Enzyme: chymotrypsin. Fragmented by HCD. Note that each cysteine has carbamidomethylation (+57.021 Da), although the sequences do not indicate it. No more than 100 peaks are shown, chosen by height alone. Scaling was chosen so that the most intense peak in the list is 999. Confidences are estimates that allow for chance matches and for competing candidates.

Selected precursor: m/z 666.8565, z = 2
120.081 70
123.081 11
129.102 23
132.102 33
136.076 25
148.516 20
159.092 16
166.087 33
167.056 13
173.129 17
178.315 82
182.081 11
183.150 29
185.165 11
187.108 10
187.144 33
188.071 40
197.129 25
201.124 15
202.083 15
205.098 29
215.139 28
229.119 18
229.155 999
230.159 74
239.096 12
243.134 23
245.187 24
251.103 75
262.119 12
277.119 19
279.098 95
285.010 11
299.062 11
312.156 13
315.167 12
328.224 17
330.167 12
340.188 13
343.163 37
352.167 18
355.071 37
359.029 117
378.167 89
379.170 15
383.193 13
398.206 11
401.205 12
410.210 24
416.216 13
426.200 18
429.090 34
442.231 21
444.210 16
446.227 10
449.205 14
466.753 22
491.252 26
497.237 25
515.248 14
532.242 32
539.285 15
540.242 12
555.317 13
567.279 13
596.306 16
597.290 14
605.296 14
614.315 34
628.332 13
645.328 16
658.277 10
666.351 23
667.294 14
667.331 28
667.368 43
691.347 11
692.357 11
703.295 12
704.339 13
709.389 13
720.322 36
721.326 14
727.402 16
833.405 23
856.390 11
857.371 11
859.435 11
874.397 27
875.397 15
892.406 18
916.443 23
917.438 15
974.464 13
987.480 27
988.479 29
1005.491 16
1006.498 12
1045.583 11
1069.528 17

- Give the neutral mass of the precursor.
  Mass (neutral) 1331.698 Da, computed as (m/z − 1.00728) × 2.

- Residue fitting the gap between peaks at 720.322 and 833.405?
  Measured gap 113.083 versus residue mass 113.084: a match to leucine or isoleucine (L/I).

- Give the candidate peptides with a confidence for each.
  DYVINDLTAVPI (very strong, 99%)

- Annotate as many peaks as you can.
  y(2)+: 229.16
b(2)+: 279.10
b(3)+: 378.17
a(2)+: 251.10
y(2)+ iso1: 230.16
int IND: 343.16
b(6)+: 720.32
y(1)+: 132.10
int LT-CO: 187.14
b(9)-H2O+ iso1: 988.48
int LT: 215.14
b(9)-H2O+: 987.48
b(4)+: 491.25
int VP: 197.13
immonium Y: 136.08
b(7)+: 833.41
b(8)-H2O+: 916.44
int VIND: 442.23
int DL: 229.12
y(3)+: 328.22
b(9)+: 1005.49
int NDLT: 444.21
b(3)+ iso1: 379.17
int DL-CO: 201.12
b(5)+: 605.30
b(6)+ iso1: 721.33
int DLT-H2O: 312.16
int DLTA: 401.21
b(9)+ iso1: 1006.50
b(6)-NH3+: 703.30
int DLT: 330.17

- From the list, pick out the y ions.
  y1, y2 and y3.

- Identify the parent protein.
  Spermine synthase (SMS, P52788), residues 271 to 282.

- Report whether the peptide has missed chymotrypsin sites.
  2, on the C-terminal side of Y2 and L7.

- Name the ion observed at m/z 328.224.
  The signal at m/z 328.224 corresponds to y(3)+, namely the last 3 residues (VPI), charge 1+.